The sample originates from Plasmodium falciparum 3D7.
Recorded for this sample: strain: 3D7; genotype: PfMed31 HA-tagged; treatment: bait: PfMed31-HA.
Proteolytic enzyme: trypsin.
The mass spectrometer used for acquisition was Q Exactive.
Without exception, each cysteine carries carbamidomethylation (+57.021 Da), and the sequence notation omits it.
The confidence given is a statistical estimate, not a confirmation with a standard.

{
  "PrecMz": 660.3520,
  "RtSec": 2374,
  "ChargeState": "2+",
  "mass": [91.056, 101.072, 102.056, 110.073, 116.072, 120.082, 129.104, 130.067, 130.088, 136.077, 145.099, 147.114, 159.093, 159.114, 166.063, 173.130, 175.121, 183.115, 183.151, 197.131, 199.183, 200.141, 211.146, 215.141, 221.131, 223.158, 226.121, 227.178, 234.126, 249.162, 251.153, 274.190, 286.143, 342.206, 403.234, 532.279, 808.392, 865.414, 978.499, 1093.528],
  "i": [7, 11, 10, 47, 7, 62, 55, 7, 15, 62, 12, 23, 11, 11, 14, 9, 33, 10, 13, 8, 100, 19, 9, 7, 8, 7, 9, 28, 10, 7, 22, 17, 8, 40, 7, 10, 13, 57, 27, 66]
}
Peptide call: LIDLGFEEEVR
Est. probability: 0.90
Could also be: none close
Mods: none; Chemical formula: C59H94N14O20; Explained intensity: 53%; Cleavages seen: 8 of 10; From protein: RNA helicase (PF3D7_0527900, A0A5K1K8X8); Protein's organism: Plasmodium falciparum; Order not fixed by the main ion series: F6-E7
What each peak is: E immonium 102.056, F immonium 120.082, y1+ 175.121, a2+ 199.183, b2+ 227.178, y2+ 274.190, int(DLG) 286.143, b3+ 342.206, y3+ 403.234, y4+ 532.279, y6+ 808.392, y7+ 865.414, y8+ 978.499, y9+ 1093.528